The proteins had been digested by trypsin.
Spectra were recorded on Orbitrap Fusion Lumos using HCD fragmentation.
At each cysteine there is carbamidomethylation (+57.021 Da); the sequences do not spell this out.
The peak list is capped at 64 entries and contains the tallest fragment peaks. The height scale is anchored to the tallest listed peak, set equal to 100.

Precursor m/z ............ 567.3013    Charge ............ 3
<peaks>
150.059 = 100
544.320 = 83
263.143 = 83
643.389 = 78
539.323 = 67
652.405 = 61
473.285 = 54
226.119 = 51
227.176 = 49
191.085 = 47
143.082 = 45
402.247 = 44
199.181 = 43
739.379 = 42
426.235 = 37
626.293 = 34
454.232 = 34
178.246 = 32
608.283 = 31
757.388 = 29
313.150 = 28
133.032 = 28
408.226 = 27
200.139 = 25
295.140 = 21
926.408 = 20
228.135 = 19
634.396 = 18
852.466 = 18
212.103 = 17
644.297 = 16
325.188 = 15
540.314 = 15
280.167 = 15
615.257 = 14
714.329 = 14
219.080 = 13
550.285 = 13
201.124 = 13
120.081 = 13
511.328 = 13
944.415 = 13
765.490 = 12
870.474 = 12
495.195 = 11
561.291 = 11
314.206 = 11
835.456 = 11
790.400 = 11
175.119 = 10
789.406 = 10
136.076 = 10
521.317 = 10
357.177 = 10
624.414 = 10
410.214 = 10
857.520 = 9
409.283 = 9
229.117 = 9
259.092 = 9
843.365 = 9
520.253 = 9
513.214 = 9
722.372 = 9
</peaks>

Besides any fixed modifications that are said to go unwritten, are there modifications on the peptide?
Negative.

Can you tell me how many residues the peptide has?
Residues: 16.

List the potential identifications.
1. NLEEEVETIVAAGLGR	confident

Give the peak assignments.
175.119 (y1), 200.139 (a2), 228.135 (b2), 314.206 (int(TIV)), 357.177 (b3), 402.247 (y4), 473.285 (y5), 544.320 (y6), 561.291 (precursor-H2O³⁺), 615.257 (b5), 643.389 (y7), 714.329 (b6), 843.365 (b7), 857.520 (y9), 926.408 (b8-H2O), 944.415 (b8)

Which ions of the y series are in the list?
y1, y4, y5, y6, y7 and y9.

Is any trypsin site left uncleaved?
There are none.

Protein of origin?
Bifunctional NAD(P)H-hydrate repair enzyme Nnr (nnr, Q2RGI2), residues 514 to 529 (shared; other genes: 1).

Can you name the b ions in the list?
b2, b3, b5, b6, b7 and b8.